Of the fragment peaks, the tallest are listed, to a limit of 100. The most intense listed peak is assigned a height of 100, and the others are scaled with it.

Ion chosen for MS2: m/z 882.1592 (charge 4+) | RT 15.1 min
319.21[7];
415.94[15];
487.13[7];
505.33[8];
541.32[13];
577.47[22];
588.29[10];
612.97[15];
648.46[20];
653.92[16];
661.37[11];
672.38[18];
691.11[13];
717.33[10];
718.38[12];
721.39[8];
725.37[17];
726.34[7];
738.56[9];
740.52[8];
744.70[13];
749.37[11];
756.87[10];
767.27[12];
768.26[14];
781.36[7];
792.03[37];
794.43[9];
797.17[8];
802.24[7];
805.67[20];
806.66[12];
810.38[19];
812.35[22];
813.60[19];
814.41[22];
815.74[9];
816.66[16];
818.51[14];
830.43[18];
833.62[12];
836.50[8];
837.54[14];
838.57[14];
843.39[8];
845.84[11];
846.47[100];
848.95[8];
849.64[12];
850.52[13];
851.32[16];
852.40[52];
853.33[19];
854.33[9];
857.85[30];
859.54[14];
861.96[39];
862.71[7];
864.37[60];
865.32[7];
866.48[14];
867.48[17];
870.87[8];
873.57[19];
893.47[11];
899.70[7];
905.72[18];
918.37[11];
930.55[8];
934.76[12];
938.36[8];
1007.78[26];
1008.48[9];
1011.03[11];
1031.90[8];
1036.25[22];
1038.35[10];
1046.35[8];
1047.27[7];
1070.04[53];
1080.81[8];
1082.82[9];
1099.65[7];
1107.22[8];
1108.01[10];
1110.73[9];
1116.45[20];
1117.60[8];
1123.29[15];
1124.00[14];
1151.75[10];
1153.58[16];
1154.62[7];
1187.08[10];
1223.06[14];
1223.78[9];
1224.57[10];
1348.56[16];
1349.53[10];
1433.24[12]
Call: (+229.16)-QTEHSPEDAAC(+57.02)GPGHIC(+57.02)SEQNTNDREK(+229.16)
Estimated confidence: very high
Alternative assignments: -
Molecular formula: C136[13C]8H227N43[15N]2O54S2
Mass error: +0.7 ppm
Explained intensity: 25%
Source protein: E3 ubiquitin-protein ligase Praja-2 (PJA2, O43164)
Protein positions: 278-304
Observed mass: 3524.608 Da
Residues the ladder does not order: Q1-E3, P6-D8, P13-G14, I16-D24, E26-K27
Annotation:
505.33 → y2
577.47 → b8(2+)
588.29 → b3
612.97 → b9(2+)
648.46 → b10(2+)
661.37 → y3
725.37 → b4
726.34 → b4 M+1
756.87 → b12(2+)
792.03 → y19(3+)
794.43 → b5-H2O
805.67 → b13(2+) or y11(2+)
812.35 → b5
861.96 → y12(2+)
930.55 → y13(2+)
1007.78 → y15(2+) or b25(3+)
1036.25 → y16(2+)
1107.22 → y17-H2O(2+)
1151.75 → y18(2+)
1153.58 → b8
1154.62 → b8 M+1
1187.08 → y19(2+)
1224.57 → b9
1433.24 → b24(2+)

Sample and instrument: Sample origin: Homo sapiens. The sample: run type: fraction series; strain: Jurkat; material: cells; health: T-cell acute lymphoblastic leukemia cell line; time: 4 hours; tmt channels: vehicle (DMSO) x3, ALV1 1 µM, ALV2 1 µM; fraction: 11. enzyme=trypsin. Measured on Orbitrap Fusion Lumos (CID). MS2 resolution: low (0.5 m/z tolerance).